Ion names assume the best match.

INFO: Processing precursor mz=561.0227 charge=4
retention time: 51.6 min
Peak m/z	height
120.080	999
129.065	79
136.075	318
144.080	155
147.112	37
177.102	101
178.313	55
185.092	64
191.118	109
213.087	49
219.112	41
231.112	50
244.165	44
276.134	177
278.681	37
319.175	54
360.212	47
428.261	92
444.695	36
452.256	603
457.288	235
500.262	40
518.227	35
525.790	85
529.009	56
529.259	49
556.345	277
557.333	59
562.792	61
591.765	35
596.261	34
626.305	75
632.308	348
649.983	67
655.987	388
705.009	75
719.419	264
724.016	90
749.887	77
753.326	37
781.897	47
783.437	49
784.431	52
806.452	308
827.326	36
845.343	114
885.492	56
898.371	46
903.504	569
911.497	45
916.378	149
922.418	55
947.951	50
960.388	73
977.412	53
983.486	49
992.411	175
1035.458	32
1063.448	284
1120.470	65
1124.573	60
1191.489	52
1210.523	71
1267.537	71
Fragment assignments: imm F (120.080); b2 (129.065); imm Y (136.075); y1 (147.112); PS internal (185.092); FA-CO internal (191.118); FA internal (219.112); y2 (244.165); b3 (276.134); y5^2+ (278.681); y6^2+ (360.212); y8^2+ (452.256); y4 (457.288); y13^3+ (500.262); y9^2+ (525.790); y19^4+ (529.009); y19^4+ 13C (529.259); b12^2+ (596.261); y17^3+ (632.308); y18^3+ (655.987); y19^3+ (705.009); y6 (719.419); y20^3+ (724.016); y13^2+ (749.887); y7 (806.452); y8-H2O (885.492); y8 (903.504); y17^2+ (947.951); y18^2+ (983.486)
Rank 1: AGFAGSDHPSTYFPSYVGRPK
Match confidence: almost certain, 99%
Also possible: none
Mods: none
Chemical formula: C103H145N27O30
Precursor mass error: -1.5 ppm
Explained intensity: 66%
Bonds covered: 13 of 20
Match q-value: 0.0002
Order not fixed by the main ion series: G5-H8, P9-Y12, G18-R19

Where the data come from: Species listed for the study: Yarrowia lipolytica and Rhodotorula toruloides. Sample conditions: strain: IFO0880; material: cells; method: label-free data-dependent acquisition, Orbitrap Fusion Lumos. Enzymatic digestion was performed using trypsin. MS2 fragmentation method: HCD.